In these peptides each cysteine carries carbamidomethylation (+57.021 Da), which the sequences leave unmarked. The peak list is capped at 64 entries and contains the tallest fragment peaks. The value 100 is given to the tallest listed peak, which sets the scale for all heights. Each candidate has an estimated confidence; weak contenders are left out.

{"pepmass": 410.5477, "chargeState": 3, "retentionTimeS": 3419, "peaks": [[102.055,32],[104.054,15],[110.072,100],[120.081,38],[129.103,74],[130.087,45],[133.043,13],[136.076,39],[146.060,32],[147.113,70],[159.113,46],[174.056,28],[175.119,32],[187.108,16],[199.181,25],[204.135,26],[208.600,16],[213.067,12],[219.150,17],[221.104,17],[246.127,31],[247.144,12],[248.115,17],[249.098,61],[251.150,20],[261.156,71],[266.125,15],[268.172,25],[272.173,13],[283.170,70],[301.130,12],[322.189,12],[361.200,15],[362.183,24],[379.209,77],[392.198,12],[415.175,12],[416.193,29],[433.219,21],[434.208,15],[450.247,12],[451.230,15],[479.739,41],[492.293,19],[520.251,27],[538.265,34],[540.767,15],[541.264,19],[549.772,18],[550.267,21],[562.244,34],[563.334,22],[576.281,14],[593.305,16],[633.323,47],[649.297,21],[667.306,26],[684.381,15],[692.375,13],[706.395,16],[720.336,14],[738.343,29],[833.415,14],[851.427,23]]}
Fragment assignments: {"147.113": "y1 +K", "204.135": "y2 +G", "261.156": "y3 +G", "451.230": "y4 +W(+3.99)", "538.265": "y5 +S", "667.306": "y6 +E", "738.343": "y7 +A", "851.427": "y8 +L", "379.209": "b3 +LQH", "492.293": "b4 +L", "563.334": "b5 +A", "692.375": "b6 +E", "129.103": "y1-H2O", "130.087": "y1-NH3", "187.108": "y2-NH3", "433.219": "y4-H2O", "434.208": "y4-NH3", "520.251": "y5-H2O", "649.297": "y6-H2O", "720.336": "y7-H2O", "833.415": "y8-H2O", "549.772": "y10-H2O++", "550.267": "y10-NH3++", "361.200": "b3-H2O", "362.183": "b3-NH3", "251.150": "int. HL", "266.125": "int. QH", "322.189": "int. HLA", "450.247": "int. QHLA", "102.055": "imm. E", "110.072": "imm. H"}
ID: LQHLAESW(+3.99)GGK 0.90
Formula: C54H84N16O17; Intensity explained: 53%; Measured neutral mass: 1228.621 Da; Order not fixed by the main ion series: L1-H3

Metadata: Proteins were subjected to digestion with trypsin. Which instrument and fragmentation? Q Exactive and HCD.